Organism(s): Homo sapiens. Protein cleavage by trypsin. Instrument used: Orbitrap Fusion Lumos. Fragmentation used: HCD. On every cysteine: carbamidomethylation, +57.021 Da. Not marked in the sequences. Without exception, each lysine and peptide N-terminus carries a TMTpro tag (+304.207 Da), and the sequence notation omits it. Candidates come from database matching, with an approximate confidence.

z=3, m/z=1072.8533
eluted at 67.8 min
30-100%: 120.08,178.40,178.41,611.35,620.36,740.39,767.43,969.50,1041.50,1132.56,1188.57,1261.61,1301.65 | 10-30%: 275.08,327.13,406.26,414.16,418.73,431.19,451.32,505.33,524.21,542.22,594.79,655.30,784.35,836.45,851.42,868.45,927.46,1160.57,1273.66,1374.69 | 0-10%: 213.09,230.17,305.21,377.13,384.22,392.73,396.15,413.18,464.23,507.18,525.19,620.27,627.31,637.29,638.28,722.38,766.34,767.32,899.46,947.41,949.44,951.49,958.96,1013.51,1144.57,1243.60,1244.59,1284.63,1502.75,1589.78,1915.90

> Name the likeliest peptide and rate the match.
TVDFCNFIPDNSQLEYTQECK
Posterior probability: 0.99
Could also be: none

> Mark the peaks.
Imm-F	120.08
internal-PD	213.09
internal-CN	275.08
cleaved tag	305.21
internal-PDN	327.13
b1	406.26
internal-PDNS	414.16
y1	451.32
b2	505.33
internal-PDNSQ	542.22
y2	611.35
b3	620.36
internal-PDNSQL	655.30
y3-18	722.38
y3	740.39
b4	767.43
y4-17	851.42
y4	868.45
a5	899.46
b5	927.46
y13-18^2+	949.44
y5-18	951.49
y5	969.50
a6	1013.51
b6	1041.50
y6	1132.56
a7	1160.57
b7	1188.57
y7-18	1243.60
y7-18 M+1	1244.59
y7	1261.61
a8	1273.66
b8-17	1284.63
b8	1301.65
y8	1374.69
y9	1502.75
y10	1589.78
y13	1915.90

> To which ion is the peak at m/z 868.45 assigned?
It is y4 at m/z 868.45: the last 4 residues (QECK), charge 1+.

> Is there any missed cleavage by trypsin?
No, none.

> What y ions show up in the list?
y1, y2, y3, y4, y5, y6, y7, y8, y9, y10 and y13.